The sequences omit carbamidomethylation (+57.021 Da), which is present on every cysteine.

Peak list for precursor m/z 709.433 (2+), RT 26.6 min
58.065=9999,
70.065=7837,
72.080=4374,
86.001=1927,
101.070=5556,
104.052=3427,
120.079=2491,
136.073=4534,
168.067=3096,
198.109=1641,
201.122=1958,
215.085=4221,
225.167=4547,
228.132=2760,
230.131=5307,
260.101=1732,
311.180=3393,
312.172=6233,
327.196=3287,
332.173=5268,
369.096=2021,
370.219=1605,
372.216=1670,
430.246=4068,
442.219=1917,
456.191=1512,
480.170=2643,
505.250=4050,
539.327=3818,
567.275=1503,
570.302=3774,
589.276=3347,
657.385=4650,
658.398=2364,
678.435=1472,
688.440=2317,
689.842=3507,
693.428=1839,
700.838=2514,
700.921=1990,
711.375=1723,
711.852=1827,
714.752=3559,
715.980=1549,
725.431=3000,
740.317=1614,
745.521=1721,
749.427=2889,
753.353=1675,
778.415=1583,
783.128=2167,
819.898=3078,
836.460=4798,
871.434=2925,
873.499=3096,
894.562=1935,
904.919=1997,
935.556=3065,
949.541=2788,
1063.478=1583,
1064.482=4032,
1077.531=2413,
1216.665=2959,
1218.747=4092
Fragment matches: none made
ID: no confident match
Neutral mass: 1416.851 Da

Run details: Proteolysis was carried out with trypsin. Fragmentation: CID.